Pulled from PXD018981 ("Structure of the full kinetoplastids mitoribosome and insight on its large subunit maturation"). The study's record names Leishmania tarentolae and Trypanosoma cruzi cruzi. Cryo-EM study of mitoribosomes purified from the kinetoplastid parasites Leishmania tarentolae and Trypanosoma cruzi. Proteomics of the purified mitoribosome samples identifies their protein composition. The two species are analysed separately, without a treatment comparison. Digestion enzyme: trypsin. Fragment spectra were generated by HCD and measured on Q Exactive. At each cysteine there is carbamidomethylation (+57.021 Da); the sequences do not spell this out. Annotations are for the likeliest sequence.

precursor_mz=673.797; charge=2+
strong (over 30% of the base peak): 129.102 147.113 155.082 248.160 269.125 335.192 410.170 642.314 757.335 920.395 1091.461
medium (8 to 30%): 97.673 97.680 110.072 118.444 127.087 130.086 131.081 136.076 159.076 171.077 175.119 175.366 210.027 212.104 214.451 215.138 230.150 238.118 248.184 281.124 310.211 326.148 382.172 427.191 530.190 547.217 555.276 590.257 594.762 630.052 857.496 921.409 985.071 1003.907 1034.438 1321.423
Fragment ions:
mz,ion
757.335,y7
335.192,y3
920.395,y8
642.314,y6
410.170,b5-NH3
1091.461,y10
269.125,internal-PGN
248.160,y2
129.102,y1-H2O
155.082,internal-GP
147.113,y1
594.762,y11(2+)
127.087,internal-GP-CO
1034.438,y9
136.076,imm(Y)
159.076,b2
547.217,internal-PGNYN(deam)
130.086,y1-NH3
131.081,a2
326.148,internal-GPGN
555.276,y5
427.191,b5
212.104,internal-GPG
590.257,b6
238.118,b3-H2O
230.150,y2-H2O
Peptide call: TGPGNYN(deam)SGYSTK (prob. 99%)
PTMs: deamidation on N7 | Formula: C57H83N15O23 | Calculated monoisotopic mass: 1345.5786 Da | Intensity explained: 73% | Cleavages seen: 10 of 12 | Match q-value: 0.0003 | Taxon: Leishmania tarentolae | Observed mass: 1345.579 Da | Residues the ladder does not order: T1-G2, G9-Y10